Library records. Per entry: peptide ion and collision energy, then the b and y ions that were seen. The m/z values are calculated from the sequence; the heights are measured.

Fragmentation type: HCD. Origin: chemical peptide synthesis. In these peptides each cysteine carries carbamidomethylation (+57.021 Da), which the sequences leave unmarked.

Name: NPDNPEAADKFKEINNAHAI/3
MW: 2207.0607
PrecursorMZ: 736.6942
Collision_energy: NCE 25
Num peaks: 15
212.103 22 b2+
327.130 21 b3+
340.198 7 y3+
441.173 30 b4+
578.809 9 y10++
639.321 10 y6+
642.857 12 y11++
664.318 7 b12++
728.839 11 b13++
752.405 9 y7+
771.407 7 y14++
881.448 11 y8+
884.455 100 y16++
941.476 50 y17++
998.990 27 y18++

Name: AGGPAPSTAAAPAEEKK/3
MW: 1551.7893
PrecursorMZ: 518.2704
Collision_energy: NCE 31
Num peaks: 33
129.066 16 b2+
147.113 9 y1+
186.087 10 b3+
275.208 10 y2+
283.140 14 b4+
351.195 60 y6++
354.177 13 b5+
386.714 9 y7++
404.250 5 y3+
422.232 3 y8++
451.230 3 b6+
457.751 2 y9++
508.275 5 y10++
533.293 6 y4+
538.262 1 b7+
551.791 5 y11++
600.317 100 y12++
604.330 11 y5+
635.836 20 y13++
639.310 6 b8+
684.362 12 y14++
701.383 82 y6+
710.347 11 b9+
712.873 8 y15++
741.383 11 y16++
772.420 20 y7+
781.384 10 b10+
843.457 19 y8+
852.421 2 b11+
914.494 9 y9+
1015.542 6 y10+
1102.574 6 y11+
1199.627 9 y12+

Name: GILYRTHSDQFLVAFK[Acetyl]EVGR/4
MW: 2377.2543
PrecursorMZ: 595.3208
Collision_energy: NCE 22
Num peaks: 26
171.113 2 b2+
175.119 3 y1+
232.140 16 y2+
315.682 12 y5++
331.209 15 y3+
389.216 45 y6++
424.735 25 y7++
460.251 55 y4+
474.269 4 y8++
477.917 9 b12+++
510.940 6 b13+++
534.619 8 b14+++
586.296 23 b10++
630.357 34 y5+
640.344 10 b16+++
659.831 47 b11++
683.358 4 b17+++
716.373 85 b12++
765.907 83 b13++
777.425 43 y6+
801.425 100 b14++
848.462 28 y7+
874.960 25 b15++
947.531 6 y8+
960.012 7 b16++
1024.534 4 b17++

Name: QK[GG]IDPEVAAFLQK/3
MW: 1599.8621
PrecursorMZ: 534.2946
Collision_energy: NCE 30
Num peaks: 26
147.113 10 y1+
268.166 2 y4++
275.171 10 y2+
300.161 2 b4++
303.684 1 y5++
339.203 3 y6++
348.687 5 b5++
371.204 4 b2+
388.255 15 y3+
388.737 4 y7++
413.209 11 b6++
462.743 11 b7++
484.288 6 b3+
498.261 6 b8++
501.785 8 y9++
533.780 2 b9++
535.324 35 y4+
559.298 2 y10++
599.315 19 b4+
606.361 55 y5+
677.398 100 y6+
696.367 5 b5+
776.466 35 y7+
825.410 60 b6+
905.509 3 y8+
924.479 6 b7+

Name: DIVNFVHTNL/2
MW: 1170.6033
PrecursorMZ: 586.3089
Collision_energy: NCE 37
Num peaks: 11
132.102 8 y1+
229.118 100 b2+
328.187 8 b3+
347.193 8 y3+
484.251 75 y4+
583.320 12 y5+
589.298 4 b5+
730.388 8 y6+
844.431 17 y7+
926.473 8 b8+
943.500 12 y8+

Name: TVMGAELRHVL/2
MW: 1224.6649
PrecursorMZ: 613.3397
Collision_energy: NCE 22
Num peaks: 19
132.102 8 y1+
201.123 32 b2+
231.170 9 y2+
332.164 5 b3+
368.229 5 y3+
389.185 4 b4+
460.222 3 b5+
498.258 42 b9++
513.282 86 y9++
524.330 5 y4+
547.792 100 b10++
562.816 7 y10++
637.414 9 y5+
766.457 9 y6+
837.494 8 y7+
858.450 10 b8+
894.516 29 y8+
995.509 25 b9+
1025.556 55 y9+

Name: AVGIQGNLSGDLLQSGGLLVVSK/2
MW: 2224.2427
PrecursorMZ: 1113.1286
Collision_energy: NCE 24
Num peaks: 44
147.113 7 y1+
171.113 8 b2+
228.134 18 b3+
234.145 55 y2+
333.213 100 y3+
341.218 28 b4+
432.282 48 y4+
469.277 30 b5+
526.298 9 b6+
545.366 29 y5+
640.341 15 b7+
658.450 7 y6+
715.471 10 y7+
753.425 42 b8+
772.493 31 y8+
840.457 19 b9+
859.525 62 y9+
878.994 3 y18++
897.479 11 b10+
943.023 38 y19++
987.583 53 y10+
999.565 8 y20++
1012.506 15 b11+
1028.076 34 y21++
1077.610 2 y22++
1100.667 35 y11+
1125.590 17 b12+
1213.751 19 y12+
1238.674 18 b13+
1328.778 10 y13+
1366.733 15 b14+
1385.800 45 y14+
1453.765 7 b15+
1472.832 70 y15+
1510.786 2 b16+
1567.807 2 b17+
1585.916 17 y16+
1680.891 7 b18+
1699.959 10 y17+
1756.980 34 y18+
1793.976 7 b19+
1885.039 11 y19+
1893.044 13 b20+
1992.112 5 b21+

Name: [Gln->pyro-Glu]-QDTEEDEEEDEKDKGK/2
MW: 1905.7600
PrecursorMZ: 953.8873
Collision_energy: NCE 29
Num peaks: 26
147.113 8 y1+
204.134 72 y2+
328.114 41 b3+
332.229 100 y3+
447.256 38 y4+
457.157 56 b4+
575.351 29 y5+
586.199 37 b5+
603.778 36 y10++
661.291 40 y11++
701.226 35 b6+
704.394 59 y6+
725.813 53 y12++
790.334 24 y13++
819.421 49 y7+
830.269 22 b7+
840.858 56 y14++
880.834 23 b15++
948.463 59 y8+
959.311 15 b8+
1077.506 46 y9+
1206.548 54 y10+
1321.575 69 y11+
1450.618 21 y12+
1575.545 44 b13+
1703.640 13 b14+

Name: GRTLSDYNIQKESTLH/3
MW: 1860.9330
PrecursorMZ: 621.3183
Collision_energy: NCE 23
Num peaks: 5
156.077 100 y1+
616.817 50 y10++
630.321 50 b6+
853.939 50 b15++
907.427 50 b8+

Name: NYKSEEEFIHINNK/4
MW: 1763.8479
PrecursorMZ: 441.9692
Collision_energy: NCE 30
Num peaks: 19
131.081 6 y2++
136.074 100 imm. Y
147.113 26 y1+
203.608 4 b3++
261.156 17 y2+
313.174 22 y5++
369.716 14 y6++
375.199 22 y3+
406.208 7 b3+
443.251 19 y7++
488.283 30 y4+
496.588 5 y12+++
507.772 16 y8++
572.293 18 y9++
625.342 46 y5+
680.331 17 y11++
738.426 14 y6+
885.494 12 y7+
1143.579 5 y9+

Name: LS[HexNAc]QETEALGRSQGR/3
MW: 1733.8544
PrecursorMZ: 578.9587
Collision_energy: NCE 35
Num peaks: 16
175.119 30 y1+
232.140 6 y2+
360.199 10 y3+
387.222 14 y7++
422.741 88 y8++
447.231 33 y4+
487.262 21 y9++
537.786 100 y10++
602.307 73 y11++
660.354 12 y6+
666.337 93 y12++
688.339 3 b11++
844.475 11 y8+
1074.565 4 y10+
1203.608 4 y11+
1375.670 19 b11+

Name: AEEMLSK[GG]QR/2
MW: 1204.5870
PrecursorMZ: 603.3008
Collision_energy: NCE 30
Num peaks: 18
175.119 11 y1+
201.087 55 b2+
303.178 15 y2+
316.677 2 y4++
330.130 50 b3+
373.219 5 y5++
438.740 4 y6++
461.170 15 b4+
503.261 5 y7++
545.315 19 y3+
567.782 3 y8++
574.254 4 b5+
632.347 100 y4+
661.286 1 b6+
745.432 69 y5+
876.472 45 y6+
903.424 1 b7+
1005.515 46 y7+

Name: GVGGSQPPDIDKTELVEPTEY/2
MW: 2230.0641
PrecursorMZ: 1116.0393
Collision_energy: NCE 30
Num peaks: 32
157.097 2 b2+
182.081 3 y1+
214.119 2 b3+
271.140 3 b4+
311.124 9 y2+
358.172 5 b5+
412.171 12 y3+
486.231 14 b6+
509.224 100 y4+
583.283 5 b7+
638.267 12 y5+
680.336 1 b8+
691.333 1 b14++
747.875 2 b15++
795.363 3 b9+
797.410 3 b16++
861.931 1 b17++
873.428 10 y15++
908.447 5 b10+
1023.474 3 b11+
1025.502 2 b20++
1151.569 2 b12+
1208.604 3 y10+
1252.617 2 b13+
1323.631 2 y11+
1381.659 5 b14+
1436.716 3 y12+
1494.743 5 b15+
1593.812 9 b16+
1648.795 2 y14+
1722.854 10 b17+
1745.848 10 y15+

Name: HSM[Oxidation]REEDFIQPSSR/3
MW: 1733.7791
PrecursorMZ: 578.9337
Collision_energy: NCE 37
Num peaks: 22
175.119 20 y1+
223.622 7 y4++
225.098 9 b2+
262.151 4 y2+
349.183 11 y3+
446.236 100 y4+
451.177 37 b7++
524.711 20 b8++
574.294 37 y5+
581.253 2 b9++
604.283 5 y10++
645.283 1 b10++
682.334 2 y11++
687.378 15 y6+
755.851 2 y12++
799.367 7 y13++
834.447 25 y7+
901.347 12 b7+
949.474 7 y8+
1048.415 9 b8+
1161.499 4 b9+
1207.559 2 y10+